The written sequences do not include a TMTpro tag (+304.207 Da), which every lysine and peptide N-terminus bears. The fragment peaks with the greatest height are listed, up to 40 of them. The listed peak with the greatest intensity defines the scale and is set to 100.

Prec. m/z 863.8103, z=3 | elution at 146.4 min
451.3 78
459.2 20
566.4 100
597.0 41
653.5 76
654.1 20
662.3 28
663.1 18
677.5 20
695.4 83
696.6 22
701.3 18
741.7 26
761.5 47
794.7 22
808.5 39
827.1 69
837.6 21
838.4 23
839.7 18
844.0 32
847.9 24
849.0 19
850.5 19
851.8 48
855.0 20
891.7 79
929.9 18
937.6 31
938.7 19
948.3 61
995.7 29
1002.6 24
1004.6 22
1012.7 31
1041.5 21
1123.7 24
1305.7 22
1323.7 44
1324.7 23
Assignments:
451.3 y1
566.4 y2
695.4 y3
808.5 y4
937.6 y5
855.0 y12++
995.7 b6
1123.7 b7
1323.7 b9
662.3 b9++
827.1 b12++
891.7 b13++
948.3 b14++
1012.7 b15++
677.5 y3-H2O
597.0 b8-H2O++
653.5 b9-H2O++
761.5 b11-H2O++
696.6 y3 13C
938.7 y5 13C
1324.7 b9 13C
Top candidate: YLTEALQSISELELEDK
Conf.: 0.99
Elemental formula: C103[13C]14H191N21[15N]4O39
Error: +0.3 ppm
Matched intensity: 69%
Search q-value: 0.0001
Protein match: DNA polymerase epsilon subunit 2 (POLE2, P56282)
Precursor neutral mass: 2588.409 Da

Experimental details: Sampled organism(s): Homo sapiens. Recorded for this sample: strain: HEK293T; material: cultured cells; extract: AHA-labelled newly synthesized proteins, streptavidin enrichment. The digest was prepared with trypsin. Tandem mass spectra were obtained on Orbitrap Fusion Lumos by means of CID fragmentation. Fragment tolerance: 0.5 m/z.